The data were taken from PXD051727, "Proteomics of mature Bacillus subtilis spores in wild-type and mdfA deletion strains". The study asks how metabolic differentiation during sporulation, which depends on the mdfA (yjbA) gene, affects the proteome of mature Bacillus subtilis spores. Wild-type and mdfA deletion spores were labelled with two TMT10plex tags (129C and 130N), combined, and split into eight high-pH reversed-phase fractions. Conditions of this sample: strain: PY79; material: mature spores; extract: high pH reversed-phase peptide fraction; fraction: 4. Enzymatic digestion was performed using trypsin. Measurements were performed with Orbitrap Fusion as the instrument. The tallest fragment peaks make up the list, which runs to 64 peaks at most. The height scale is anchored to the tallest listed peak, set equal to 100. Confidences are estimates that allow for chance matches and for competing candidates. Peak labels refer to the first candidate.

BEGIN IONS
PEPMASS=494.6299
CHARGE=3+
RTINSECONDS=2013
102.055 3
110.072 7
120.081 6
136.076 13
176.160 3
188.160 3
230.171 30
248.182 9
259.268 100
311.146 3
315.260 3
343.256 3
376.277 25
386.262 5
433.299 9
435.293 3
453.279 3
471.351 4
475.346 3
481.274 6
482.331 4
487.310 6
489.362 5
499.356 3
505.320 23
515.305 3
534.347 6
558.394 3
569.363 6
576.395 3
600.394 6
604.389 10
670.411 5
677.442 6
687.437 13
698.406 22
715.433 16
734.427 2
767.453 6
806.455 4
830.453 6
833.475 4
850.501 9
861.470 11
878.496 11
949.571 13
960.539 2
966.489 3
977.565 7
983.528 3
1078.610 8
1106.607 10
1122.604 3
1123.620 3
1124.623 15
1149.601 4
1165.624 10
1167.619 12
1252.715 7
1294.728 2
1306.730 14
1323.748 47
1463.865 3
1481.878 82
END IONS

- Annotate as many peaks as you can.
  m/z 102.055: immonium E
m/z 136.076: immonium Y
m/z 230.171: cleaved tag
m/z 315.260: a1
m/z 343.256: b1
m/z 376.277: y1
m/z 482.331: b2-NH3
m/z 487.310: y2-H2O
m/z 499.356: b2
m/z 505.320: y2
m/z 558.394: a3
m/z 569.363: b3-NH3
m/z 604.389: y3
m/z 687.437: a4
m/z 698.406: b4-NH3
m/z 715.433: b4
m/z 767.453: y4
m/z 850.501: a5
m/z 861.470: b5-NH3
m/z 878.496: b5
m/z 949.571: a6
m/z 960.539: b6-NH3
m/z 977.565: b6
m/z 983.528: y6
m/z 1078.610: a7
m/z 1106.607: b7
m/z 1122.604: y7-NH3
m/z 1481.878: precursor

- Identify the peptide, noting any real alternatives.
  [TMT6plex]-IRSEYVEK[TMT6plex] 99%